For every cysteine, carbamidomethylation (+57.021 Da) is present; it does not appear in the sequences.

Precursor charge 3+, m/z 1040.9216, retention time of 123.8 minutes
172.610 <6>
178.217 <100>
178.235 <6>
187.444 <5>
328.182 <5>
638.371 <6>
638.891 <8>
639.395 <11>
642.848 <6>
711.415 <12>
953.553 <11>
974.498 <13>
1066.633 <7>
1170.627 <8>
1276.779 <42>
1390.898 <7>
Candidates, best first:
1. NPSGLTQYIPVLVDSFLPLLK[+114.0429]SPLAAPR	weak, 60%
Marked peaks: 711.415: y7; 953.553: y8; 1066.633: y9; 1276.779: y11; 638.891: y11++; 974.498: b9; 1170.627: b11; 639.395: y11++ iso1

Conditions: Organism(s): Homo sapiens. Experimental condition: strain: HEK293T; material: cells; genotype: mysterin RING finger mutant (H4014N) overexpression; extract: K-ε-GG ubiquitin remnant peptide enrichment. Proteolysis: trypsin. The instrument in this experiment was Orbitrap Fusion Lumos; ions were fragmented by HCD.